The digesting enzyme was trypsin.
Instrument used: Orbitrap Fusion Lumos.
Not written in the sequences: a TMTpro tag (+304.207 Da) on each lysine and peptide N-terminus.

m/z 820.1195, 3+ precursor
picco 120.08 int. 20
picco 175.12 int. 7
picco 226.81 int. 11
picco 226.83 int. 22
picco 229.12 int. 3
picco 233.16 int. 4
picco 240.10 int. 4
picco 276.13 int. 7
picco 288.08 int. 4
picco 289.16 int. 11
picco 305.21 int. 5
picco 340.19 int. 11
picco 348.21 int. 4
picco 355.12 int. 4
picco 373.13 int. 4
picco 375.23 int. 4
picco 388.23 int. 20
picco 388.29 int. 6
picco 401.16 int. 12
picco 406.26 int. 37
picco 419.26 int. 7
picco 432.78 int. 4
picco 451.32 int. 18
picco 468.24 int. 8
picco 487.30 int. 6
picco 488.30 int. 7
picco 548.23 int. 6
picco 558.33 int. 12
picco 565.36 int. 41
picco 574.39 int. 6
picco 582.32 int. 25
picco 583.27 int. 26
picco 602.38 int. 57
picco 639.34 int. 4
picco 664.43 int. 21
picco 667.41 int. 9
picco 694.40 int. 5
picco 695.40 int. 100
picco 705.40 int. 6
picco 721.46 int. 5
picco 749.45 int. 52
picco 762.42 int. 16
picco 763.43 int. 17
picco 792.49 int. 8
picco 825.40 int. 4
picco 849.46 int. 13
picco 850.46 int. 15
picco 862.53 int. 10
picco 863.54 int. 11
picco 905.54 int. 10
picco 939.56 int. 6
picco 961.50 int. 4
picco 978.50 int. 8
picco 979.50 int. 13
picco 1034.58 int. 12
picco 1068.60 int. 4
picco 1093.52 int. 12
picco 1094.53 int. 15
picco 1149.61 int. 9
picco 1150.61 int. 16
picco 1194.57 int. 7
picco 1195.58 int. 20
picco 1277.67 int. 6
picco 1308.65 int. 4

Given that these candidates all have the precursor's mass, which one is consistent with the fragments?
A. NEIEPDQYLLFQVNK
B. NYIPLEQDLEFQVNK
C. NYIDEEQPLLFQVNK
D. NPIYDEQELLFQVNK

B: NYIPLEQDLEFQVNK.

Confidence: 0.99
Fragment assignments:
120.08	immonium F
305.21	tag ion
340.19	internal-PLE
355.12	internal-EQD-H2O
373.13	internal-EQD
419.26	b1
451.32	y1
468.24	internal-PLEQ
565.36	y2
582.32	b2
583.27	internal-PLEQD
664.43	y3
667.41	a3
695.40	b3
792.49	y4
905.54	b5
939.56	y5
1034.58	b6
1068.60	y6
1277.67	b8